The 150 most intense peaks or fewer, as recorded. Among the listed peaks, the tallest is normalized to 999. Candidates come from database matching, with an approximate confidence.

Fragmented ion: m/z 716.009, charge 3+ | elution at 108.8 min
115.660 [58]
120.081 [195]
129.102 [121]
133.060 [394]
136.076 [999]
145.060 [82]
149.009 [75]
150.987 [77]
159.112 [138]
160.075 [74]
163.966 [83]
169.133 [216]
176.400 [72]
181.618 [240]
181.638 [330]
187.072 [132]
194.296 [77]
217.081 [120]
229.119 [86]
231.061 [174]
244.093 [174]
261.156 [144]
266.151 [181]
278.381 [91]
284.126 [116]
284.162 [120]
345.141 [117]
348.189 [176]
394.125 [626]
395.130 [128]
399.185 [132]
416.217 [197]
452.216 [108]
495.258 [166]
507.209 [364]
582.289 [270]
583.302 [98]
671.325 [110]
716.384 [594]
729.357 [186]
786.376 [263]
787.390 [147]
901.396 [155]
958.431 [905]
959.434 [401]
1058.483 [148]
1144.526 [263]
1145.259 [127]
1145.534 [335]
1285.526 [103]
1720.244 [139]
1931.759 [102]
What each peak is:
261.156  y3 +GGK
348.189  y4 +S
495.258  y5 +F
582.289  y6 +S
729.357  y7 +F
786.376  y8 +G
901.396  y9 +D
958.431  y10 +G
1144.526  y12 +SV
231.061  b2 +DD
394.125  b3 +Y
507.209  b4 +L
129.102  y1-H2O
145.060  internal SG
187.072  internal DA
229.119  internal ID
266.151  internal PVS-H2O
284.126  internal DAP
284.162  internal PVS
120.081  Imm-F
136.076  Imm-Y
395.130  b3 isotope
959.434  y10 isotope
1145.534  y12 isotope
Likeliest peptide: DDYLIDAPVSVGDGFSFSGGK (prob. 90%)
Mods: none
Elemental formula: C96H140N22O34
Share of listed intensity explained: 60%
Cleavages seen: 12 of 20
Precursor neutral mass: 2145.005 Da
Order not shown by the fragments: I5-V9, S10-V11, G19-K21

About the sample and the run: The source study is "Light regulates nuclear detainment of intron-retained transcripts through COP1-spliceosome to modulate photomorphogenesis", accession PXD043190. The biological material was derived from Arabidopsis thaliana. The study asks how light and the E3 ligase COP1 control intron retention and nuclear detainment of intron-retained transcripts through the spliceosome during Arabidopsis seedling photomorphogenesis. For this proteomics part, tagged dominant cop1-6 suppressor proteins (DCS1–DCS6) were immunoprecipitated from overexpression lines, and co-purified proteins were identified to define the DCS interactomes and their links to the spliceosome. Conditions of this sample: genotype: DCS3 overexpression (HA tag); treatment: immunoprecipitation bait DCS3 (HA tag). The enzyme used for digestion was trypsin. Peptides were fragmented with HCD and the spectra were recorded on Orbitrap Fusion.